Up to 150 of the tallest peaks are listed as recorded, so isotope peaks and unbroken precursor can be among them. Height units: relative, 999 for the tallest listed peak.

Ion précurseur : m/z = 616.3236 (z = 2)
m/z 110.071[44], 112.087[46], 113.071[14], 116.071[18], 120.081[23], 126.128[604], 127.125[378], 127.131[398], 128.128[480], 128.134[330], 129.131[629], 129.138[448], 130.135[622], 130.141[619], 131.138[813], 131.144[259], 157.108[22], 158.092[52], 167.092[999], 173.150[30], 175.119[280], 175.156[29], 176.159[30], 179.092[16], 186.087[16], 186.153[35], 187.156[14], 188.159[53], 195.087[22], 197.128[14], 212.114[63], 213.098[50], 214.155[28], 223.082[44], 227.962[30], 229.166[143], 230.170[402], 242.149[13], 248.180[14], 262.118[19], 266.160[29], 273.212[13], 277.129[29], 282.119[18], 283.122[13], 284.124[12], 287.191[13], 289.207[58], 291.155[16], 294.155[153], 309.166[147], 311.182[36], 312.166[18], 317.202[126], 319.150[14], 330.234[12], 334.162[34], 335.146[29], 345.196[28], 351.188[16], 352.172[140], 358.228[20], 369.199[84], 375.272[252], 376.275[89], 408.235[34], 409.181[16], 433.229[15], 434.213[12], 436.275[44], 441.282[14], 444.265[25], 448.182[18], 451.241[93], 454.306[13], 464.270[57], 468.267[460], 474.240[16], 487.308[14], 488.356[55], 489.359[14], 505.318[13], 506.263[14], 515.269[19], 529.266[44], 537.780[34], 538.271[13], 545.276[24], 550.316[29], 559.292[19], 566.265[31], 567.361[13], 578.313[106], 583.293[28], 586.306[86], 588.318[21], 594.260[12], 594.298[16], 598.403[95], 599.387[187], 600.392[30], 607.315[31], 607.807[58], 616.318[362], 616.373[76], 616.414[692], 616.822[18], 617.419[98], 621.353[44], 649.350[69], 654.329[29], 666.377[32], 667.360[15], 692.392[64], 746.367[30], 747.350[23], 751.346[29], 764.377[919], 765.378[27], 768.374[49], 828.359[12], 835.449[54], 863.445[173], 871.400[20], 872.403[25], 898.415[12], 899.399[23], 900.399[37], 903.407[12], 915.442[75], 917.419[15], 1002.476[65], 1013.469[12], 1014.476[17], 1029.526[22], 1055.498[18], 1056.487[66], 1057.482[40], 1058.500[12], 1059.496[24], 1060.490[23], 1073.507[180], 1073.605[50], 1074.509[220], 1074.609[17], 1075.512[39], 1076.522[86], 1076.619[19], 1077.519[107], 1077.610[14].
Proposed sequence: (tmt)-SFNADVH(cam)R
Chance of being right: 0.90
Modifications: a TMT 6/10/11-plex tag on the N-terminus and carbamidomethylation on H7 | Molecular formula: C50[13C]4H83N16[15N]O16 | Calculated monoisotopic mass: 1230.6308 Da | Cleavages seen: 7 of 7 | Protein match: Large ribosomal subunit protein uL18 (RpL5, Q9W5R8) | Stretches of unproven order: none
Interpreted peaks: 175.119 y1, 369.199 y2, 468.267 y3, 583.293 y4, 654.329 y5, 768.374 y6, 915.442 y7, 317.202 b1, 464.270 b2, 578.313 b3, 649.350 b4, 764.377 b5, 863.445 b6, 529.266 b7++, 157.108 y1-H2O, 158.092 y1-NH3, 351.188 y2-H2O, 352.172 y2-NH3, 451.241 y3-NH3, 566.265 y4-NH3, 751.346 y6-NH3, 898.415 y7-NH3, 746.367 b5-H2O, 747.350 b5-NH3, 289.207 a1, 436.275 a2, 550.316 a3, 621.353 a4, 835.449 a6, 607.315 precursor-H2O++, 607.807 precursor-NH3++, 616.318 precursor++, 409.181 int DVH(cam), 448.182 int FNAD, 110.071 H immonium, 112.087 R-NH3 immonium, 120.081 F immonium, 230.170 cleaved tag, 126.128 tag reporter, 127.125 tag reporter, 127.131 tag reporter, 128.128 tag reporter, 128.134 tag reporter, 129.131 tag reporter, 129.138 tag reporter, 130.135 tag reporter, 130.141 tag reporter, 131.138 tag reporter, 131.144 tag reporter, 616.822 precursor++ isotope, 765.378 b5 isotope

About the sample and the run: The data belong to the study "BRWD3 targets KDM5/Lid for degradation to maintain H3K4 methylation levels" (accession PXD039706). The sample derives from Drosophila melanogaster. Recorded for this sample: material: embryos; time: 18-24 h after egg laying; extract: anti-HA immunoprecipitation; mixed conditions: BRWD3-HA IP and Oregon-R control IP, 3 replicates each. Protease for the digest: trypsin. The fragmentation method was HCD, and the measurements were made on Orbitrap Fusion.